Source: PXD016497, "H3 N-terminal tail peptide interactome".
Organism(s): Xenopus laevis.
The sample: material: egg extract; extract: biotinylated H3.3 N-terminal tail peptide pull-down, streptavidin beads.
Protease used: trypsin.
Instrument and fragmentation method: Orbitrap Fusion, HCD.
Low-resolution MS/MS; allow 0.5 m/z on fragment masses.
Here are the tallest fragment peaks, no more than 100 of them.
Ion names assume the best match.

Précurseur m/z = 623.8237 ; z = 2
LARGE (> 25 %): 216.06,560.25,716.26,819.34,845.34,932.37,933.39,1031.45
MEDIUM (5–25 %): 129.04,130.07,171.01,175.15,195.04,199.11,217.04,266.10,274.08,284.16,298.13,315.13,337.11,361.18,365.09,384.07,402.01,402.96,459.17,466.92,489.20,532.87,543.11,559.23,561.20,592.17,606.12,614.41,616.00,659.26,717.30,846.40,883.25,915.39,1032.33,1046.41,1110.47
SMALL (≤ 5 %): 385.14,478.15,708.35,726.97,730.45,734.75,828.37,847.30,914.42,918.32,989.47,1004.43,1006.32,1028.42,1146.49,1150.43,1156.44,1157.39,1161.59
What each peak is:
- 175.15: y1
- 274.08: y2
- 361.18: y3
- 489.20: y4
- 560.25: y5
- 659.26: y6
- 716.26: y7
- 845.34: y8
- 932.37: y9
- 466.92: y9^2
- 1031.45: y10
- 216.06: b2
- 315.13: b3
- 402.01: b4
- 828.37: y8-NH3
- 914.42: y9-H2O
- 915.39: y9-NH3
- 199.11: b2-NH3
- 298.13: b3-NH3
- 384.07: b4-H2O
- 561.20: y5 iso1
- 717.30: y7 iso1
- 846.40: y8 iso1
- 933.39: y9 iso1
- 1032.33: y10 iso1
Shortlist:
* TNVSEGVAQSVR: 99%
Monoisotopic mass: 1245.6313 Da | Precursor mass error: +1.2 ppm | Cleavages seen: 10 of 11 | Source protein: Triosephosphate isomerase (tpi1, Q7ZWN5) | Position in protein: 194-205 | Order taken from the database: T1-N2